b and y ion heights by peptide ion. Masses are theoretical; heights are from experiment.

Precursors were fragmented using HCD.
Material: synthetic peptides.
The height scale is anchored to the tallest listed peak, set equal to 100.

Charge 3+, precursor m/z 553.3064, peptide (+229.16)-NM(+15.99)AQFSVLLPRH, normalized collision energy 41
156.077 = 25 y1 / 205.119 = 4 y3^2 / 261.661 = 3 y4^2 / 312.178 = 4 y2 / 344.213 = 80 b1 / 409.231 = 89 y3 / 491.249 = 100 b2 / 522.315 = 48 y4 / 562.286 = 82 b3 / 635.399 = 78 y5 /
690.344 = 69 b4 / 734.467 = 26 y6 / 821.499 = 33 y7 / 837.413 = 8 b5 / 924.445 = 10 b6 / 968.568 = 14 y8 / 1023.513 = 4 b7

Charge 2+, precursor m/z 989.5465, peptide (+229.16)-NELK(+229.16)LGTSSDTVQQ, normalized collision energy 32
147.076 = 8 y1 / 275.135 = 21 y2 / 473.256 = 10 b2 / 586.340 = 13 b3 / 607.879 = 13 b7^2 / 651.395 = 10 b8^2 / 752.425 = 100 b10^2 / 753.422 = 15 y12^2 / 802.948 = 75 b11^2 / 852.483 = 59 b12^2 /
916.512 = 85 b13^2 / 943.598 = 13 b4 / 1503.842 = 7 b10 / 1604.890 = 7 b11

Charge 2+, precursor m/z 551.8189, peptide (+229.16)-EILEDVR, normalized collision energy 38
175.119 = 13 y1 / 274.187 = 100 y2 / 359.213 = 12 b1 / 389.214 = 2 y3 / 472.297 = 10 b2 / 585.381 = 19 b3 / 631.341 = 1 y5 / 714.424 = 44 b4 / 744.425 = 2 y6 / 829.450 = 40 b5 /
928.519 = 1 b6

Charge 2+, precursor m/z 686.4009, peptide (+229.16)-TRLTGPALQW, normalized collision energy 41
205.097 = 21 y1 / 331.218 = 3 b1 / 333.156 = 5 y2 / 379.740 = 19 b5^2 / 428.266 = 47 b6^2 / 463.785 = 100 b7^2 / 487.319 = 12 b2 / 520.327 = 45 b8^2 / 584.356 = 27 b9^2 / 600.403 = 4 b3 /
614.330 = 4 y5 / 701.451 = 3 b4 / 758.472 = 24 b5 / 855.525 = 22 b6 / 926.562 = 98 b7 / 1039.646 = 41 b8 / 1167.705 = 10 b9

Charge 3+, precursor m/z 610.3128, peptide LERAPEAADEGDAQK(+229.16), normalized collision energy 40
235.640 = 1 b4^2 / 243.134 = 3 b2 / 252.671 = 4 y2^2 / 284.166 = 3 b5^2 / 348.687 = 6 b6^2 / 376.276 = 100 y1 / 384.206 = 10 b7^2 / 399.235 = 18 b3 / 419.725 = 3 b8^2 / 470.272 = 12 b4 /
477.238 = 4 b9^2 / 504.334 = 55 y2 / 567.325 = 2 b5 / 575.371 = 43 y3 / 690.398 = 14 y4 / 696.367 = 43 b6 / 747.420 = 22 y5 / 767.405 = 27 b7 / 838.442 = 22 b8 / 876.462 = 4 y6 /
953.469 = 55 b9 / 991.489 = 3 y7 / 1082.511 = 4 b10 / 1139.533 = 2 b11 / 1254.560 = 12 b12

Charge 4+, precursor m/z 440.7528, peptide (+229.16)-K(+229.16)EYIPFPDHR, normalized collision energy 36
175.119 = 19 y1 / 262.632 = 5 y4^2 / 294.218 = 3 b1^2 / 312.178 = 59 y2 / 358.739 = 58 b2^2 / 427.205 = 4 y3 / 440.271 = 100 b3^2 / 496.813 = 43 b4^2 / 524.258 = 18 y4 / 545.339 = 1 b5^2 /
671.326 = 2 y5 / 716.471 = 2 b2 / 768.379 = 2 y6 / 879.534 = 3 b3

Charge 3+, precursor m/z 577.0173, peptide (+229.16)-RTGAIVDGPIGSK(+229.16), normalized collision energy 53
193.639 = 7 b1^2 / 244.163 = 1 b2^2 / 272.674 = 21 b3^2 / 308.192 = 45 b4^2 / 364.734 = 18 b5^2 / 376.276 = 44 y1 / 386.271 = 21 b1 / 414.269 = 7 b6^2 / 463.308 = 29 y2 / 471.782 = 32 b7^2 /
487.319 = 3 b2 / 500.293 = 10 b8^2 / 520.329 = 100 y3 / 544.340 = 22 b3 / 615.378 = 48 b4 / 633.413 = 21 y4 / 728.462 = 19 b5 / 730.466 = 3 y5 / 787.488 = 4 y6 / 827.530 = 5 b6 /
942.557 = 19 b7 / 999.578 = 4 b8

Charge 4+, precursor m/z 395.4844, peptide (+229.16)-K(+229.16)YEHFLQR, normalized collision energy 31
175.119 = 13 y1 / 282.169 = 4 y4^2 / 294.218 = 5 b1^2 / 303.178 = 24 y2 / 339.536 = 15 b4^3 / 350.698 = 5 y5^2 / 375.749 = 12 b2^2 / 388.559 = 2 b5^3 / 416.262 = 48 y3 / 440.271 = 100 b3^2 /
468.940 = 2 b7^3 / 508.800 = 56 b4^2 / 563.330 = 36 y4 / 582.334 = 4 b5^2 / 700.389 = 3 y5 / 879.534 = 5 b3

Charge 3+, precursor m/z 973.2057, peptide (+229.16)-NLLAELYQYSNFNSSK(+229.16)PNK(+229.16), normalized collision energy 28
344.213 = 17 b1 / 376.276 = 16 y1 / 457.297 = 31 b2 / 516.334 = 7 y5^2 / 559.850 = 17 y6^2 / 570.381 = 41 b3 / 587.371 = 100 y3 / 616.872 = 11 y7^2 / 641.418 = 23 b4 / 690.406 = 19 y8^2 /
747.427 = 17 y9^2 / 770.461 = 31 b5 / 790.943 = 26 y10^2 / 872.475 = 25 y11^2 / 883.545 = 44 b6 / 936.504 = 27 y12^2 / 1018.036 = 35 y13^2 / 1031.661 = 13 y5 / 1046.608 = 27 b7 / 1074.578 = 31 y14^2 /
1139.099 = 21 y15^2 / 1166.123 = 67 b16^2 / 1174.618 = 57 y16^2 / 1231.160 = 26 y17^2 / 1232.736 = 11 y7 / 1271.671 = 10 b18^2 / 1287.702 = 15 y18^2 / 1538.805 = 9 b11

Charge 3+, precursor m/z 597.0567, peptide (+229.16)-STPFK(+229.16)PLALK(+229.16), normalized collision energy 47
317.202 = 92 b1 / 376.276 = 98 y1 / 418.250 = 81 b2 / 489.360 = 50 y2 / 510.318 = 30 b5^2 / 558.845 = 7 b6^2 / 560.397 = 61 y3 / 564.399 = 7 y6^2 / 615.387 = 20 b7^2 / 650.905 = 7 b8^2 /
662.371 = 26 b4 / 673.481 = 22 y4 / 686.460 = 12 y8^2 / 770.534 = 100 y5

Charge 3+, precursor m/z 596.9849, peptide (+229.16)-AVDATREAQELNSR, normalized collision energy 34
175.119 = 28 y1 / 262.151 = 9 y2 / 301.207 = 16 b1 / 376.194 = 9 y3 / 400.276 = 11 b2 / 422.248 = 16 b6^2 / 486.769 = 7 b7^2 / 489.278 = 28 y4 / 515.303 = 100 b3 / 522.288 = 5 b8^2 /
551.784 = 3 y9^2 / 586.340 = 33 b4 / 602.307 = 2 y10^2 / 618.321 = 14 y5 / 637.826 = 99 y11^2 / 650.838 = 34 b10^2 / 695.339 = 4 y12^2 / 707.380 = 9 b11^2 / 744.874 = 4 y13^2 / 746.379 = 10 y6 /
764.402 = 9 b12^2 / 807.918 = 8 b13^2 / 817.416 = 66 y7 / 946.459 = 7 y8

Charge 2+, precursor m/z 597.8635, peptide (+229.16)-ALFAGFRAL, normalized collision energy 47
132.102 = 15 y1 / 203.139 = 10 y2 / 301.207 = 100 b1 / 359.240 = 9 y3 / 414.291 = 89 b2 / 496.798 = 4 b7^2 / 506.309 = 14 y4 / 561.360 = 79 b3 / 563.330 = 8 y5 / 632.397 = 42 b4 /
634.367 = 12 y6 / 689.418 = 69 b5 / 781.436 = 18 y7 / 836.487 = 9 b6 / 894.520 = 9 y8

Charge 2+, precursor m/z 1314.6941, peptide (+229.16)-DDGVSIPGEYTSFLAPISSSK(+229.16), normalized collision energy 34
345.197 = 10 b1 / 376.276 = 12 y1 / 460.224 = 42 b2 / 463.308 = 10 y2 / 517.246 = 7 b3 / 550.340 = 10 y3 / 616.314 = 26 b4 / 637.372 = 25 y4 / 703.346 = 69 b5 / 750.456 = 3 y5 /
816.430 = 99 b6 / 847.509 = 100 y6 / 906.983 = 4 y15^2 / 913.483 = 3 b7 / 918.546 = 40 y7 / 970.504 = 3 b8 / 1031.630 = 14 y8 / 1099.547 = 10 b9 / 1178.698 = 8 y9 / 1262.610 = 6 b10 /
1265.730 = 8 y10 / 1363.658 = 4 b11 / 1366.778 = 9 y11 / 1450.690 = 3 b12 / 1529.841 = 7 y12 / 1597.758 = 4 b13 / 1710.842 = 4 b14 / 1781.880 = 6 b15 / 1812.958 = 21 y15